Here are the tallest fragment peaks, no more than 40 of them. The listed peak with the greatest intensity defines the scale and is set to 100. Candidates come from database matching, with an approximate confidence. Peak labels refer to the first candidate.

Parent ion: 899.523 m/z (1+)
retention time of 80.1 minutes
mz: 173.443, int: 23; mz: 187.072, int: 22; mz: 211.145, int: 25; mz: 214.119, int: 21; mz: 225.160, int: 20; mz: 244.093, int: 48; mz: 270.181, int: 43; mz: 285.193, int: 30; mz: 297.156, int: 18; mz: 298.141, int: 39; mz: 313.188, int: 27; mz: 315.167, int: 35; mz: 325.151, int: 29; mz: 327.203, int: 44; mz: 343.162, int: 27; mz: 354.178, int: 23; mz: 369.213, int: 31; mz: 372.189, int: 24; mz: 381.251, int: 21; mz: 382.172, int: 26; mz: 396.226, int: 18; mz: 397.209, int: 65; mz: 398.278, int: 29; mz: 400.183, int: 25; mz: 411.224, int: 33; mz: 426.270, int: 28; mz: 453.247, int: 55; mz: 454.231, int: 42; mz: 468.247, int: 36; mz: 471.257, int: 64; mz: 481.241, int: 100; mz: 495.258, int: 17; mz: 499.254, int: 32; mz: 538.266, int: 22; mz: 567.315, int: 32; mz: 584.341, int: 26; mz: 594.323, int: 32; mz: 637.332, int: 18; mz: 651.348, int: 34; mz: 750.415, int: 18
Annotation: b2 187.072 | b3 244.093 | b4 343.162 | b5 400.183 | b6 499.254 | y3-H2O 270.181 | b5-H2O 382.172 | b6-H2O 481.241 | b7-H2O 594.323 | b8-H2O 651.348 | b9-H2O 750.415 | a4 315.167 | a5 372.189 | a6 471.257 | GVG internal 214.119 | GVGV internal 313.188 | GVIG internal 327.203
Putative peptide: GEGVGVIGVI
Probability correct: 0.99
Runners-up: nothing close
Modifications: none; Chemical formula: C40H70N10O13; Monoisotopic mass: 898.5124 Da; Intensity explained: 48%; Backbone bonds with an ion: 5 of 9; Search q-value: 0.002; Protein match: MORC family CW-type zinc finger protein 4 (MORC4, Q8TE76); Protein positions: 356-365; Protein's organism: Homo sapiens

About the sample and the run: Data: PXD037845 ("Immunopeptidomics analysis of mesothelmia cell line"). Source organism: Homo sapiens. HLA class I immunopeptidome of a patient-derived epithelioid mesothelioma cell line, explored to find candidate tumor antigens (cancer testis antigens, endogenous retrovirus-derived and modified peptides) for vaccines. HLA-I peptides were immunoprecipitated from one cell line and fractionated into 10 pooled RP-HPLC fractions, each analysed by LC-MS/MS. No protease was used to prepare these peptides. Acquired on Orbitrap Fusion.